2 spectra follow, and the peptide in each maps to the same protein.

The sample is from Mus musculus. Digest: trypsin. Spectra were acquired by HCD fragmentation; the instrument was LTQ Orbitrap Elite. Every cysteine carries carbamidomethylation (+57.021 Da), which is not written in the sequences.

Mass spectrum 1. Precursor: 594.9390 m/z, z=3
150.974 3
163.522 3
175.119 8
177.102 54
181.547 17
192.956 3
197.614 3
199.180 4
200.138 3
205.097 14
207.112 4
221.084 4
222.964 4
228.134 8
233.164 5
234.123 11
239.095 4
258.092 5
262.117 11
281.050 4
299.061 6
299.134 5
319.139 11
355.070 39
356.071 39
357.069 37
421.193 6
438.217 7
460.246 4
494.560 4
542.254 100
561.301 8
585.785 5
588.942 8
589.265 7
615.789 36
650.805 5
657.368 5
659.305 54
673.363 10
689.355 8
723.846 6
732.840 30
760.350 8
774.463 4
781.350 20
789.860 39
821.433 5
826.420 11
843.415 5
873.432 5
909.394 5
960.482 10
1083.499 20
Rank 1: GFNFSFPCHQTGLDR
Assignment confidence: almost certain, 99%
What each peak is: 542.254: y9^2+, 659.305: y11^2+, 177.102: a2, 789.860: y13^2+, 615.789: y10^2+, 732.840: y12^2+, 1083.499: y9, 781.350: y13-NH3^2+, 205.097: b2, 826.420: y7, 234.123: int FN-CO, 262.117: int FN, 319.139: b3, 588.942: precursor-H2O^3+, 175.119: y1, 561.301: y5, 689.355: y6, 589.265: precursor-NH3^3+, 258.092: int PC

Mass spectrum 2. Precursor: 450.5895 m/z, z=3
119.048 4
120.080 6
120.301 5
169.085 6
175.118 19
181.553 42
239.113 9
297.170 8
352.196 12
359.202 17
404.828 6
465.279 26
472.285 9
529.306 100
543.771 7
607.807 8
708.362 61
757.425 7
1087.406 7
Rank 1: HTILQDLGLSPR
Assignment confidence: almost certain, 99%
What each peak is: 529.306: y5, 708.362: b6, 465.279: b4, 175.118: y1, 359.202: y3, 352.196: b3, 239.113: b2, 472.285: y4, 297.170: b5^2+

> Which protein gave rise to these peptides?
Hexokinase-3 (Hk3, Q3TRM8).

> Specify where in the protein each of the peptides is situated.
GFNFSFPCHQTGLDR (162-176), HTILQDLGLSPR (364-375).

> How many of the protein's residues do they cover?
The sequence coverage is 27 of 922 residues, equal to 3%.